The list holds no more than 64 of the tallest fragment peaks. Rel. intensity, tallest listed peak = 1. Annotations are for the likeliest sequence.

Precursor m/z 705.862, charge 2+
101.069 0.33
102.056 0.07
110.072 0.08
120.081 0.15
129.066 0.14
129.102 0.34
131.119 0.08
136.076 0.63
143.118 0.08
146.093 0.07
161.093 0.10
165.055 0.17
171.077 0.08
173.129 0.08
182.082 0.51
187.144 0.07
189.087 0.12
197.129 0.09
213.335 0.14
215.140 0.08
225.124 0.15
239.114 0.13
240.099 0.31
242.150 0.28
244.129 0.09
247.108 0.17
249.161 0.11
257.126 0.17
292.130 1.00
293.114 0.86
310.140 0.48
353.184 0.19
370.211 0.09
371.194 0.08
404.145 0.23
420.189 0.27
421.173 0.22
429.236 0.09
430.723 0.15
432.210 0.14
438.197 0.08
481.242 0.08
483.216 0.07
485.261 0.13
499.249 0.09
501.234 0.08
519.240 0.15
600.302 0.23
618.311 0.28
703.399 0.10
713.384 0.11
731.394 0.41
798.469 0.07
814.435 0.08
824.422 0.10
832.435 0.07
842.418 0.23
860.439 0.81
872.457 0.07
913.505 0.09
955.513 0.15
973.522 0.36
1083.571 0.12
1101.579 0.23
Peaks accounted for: 102.06 E immonium; 136.08 Y immonium; 161.09 a2; 171.08 b2-H2O; 182.08 y1; 189.09 b2; 242.15 int LQ; 244.13 int DK; 257.13 int QQ; 292.13 y2-H2O; 293.11 y2-NH3; 310.14 y2; 353.18 int ELQ-H2O; 370.21 int LQQ; 371.19 int ELQ; 420.19 y3-H2O; 421.17 y3-NH3; 429.24 int SVIE; 430.72 b8^2; 432.21 b4; 438.20 y3; 499.25 int ELQQ; 501.23 b5-H2O; 519.24 b5; 600.30 b6-H2O; 618.31 b6; 703.40 a7; 713.38 b7-H2O; 731.39 b7; 860.44 b8; 955.51 b9-H2O; 973.52 b9; 1083.57 b10-H2O; 1101.58 b10
First choice: TSDKSVIELQQY
Certainty: confident, 99%
Mods: none
Matched intensity: 69%
Species: Homo sapiens
Measured neutral mass: 1409.709 Da

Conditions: Taxon: Homo sapiens. Take into account that no protease digestion was applied to these peptides. Acquisition was done on orbitrap.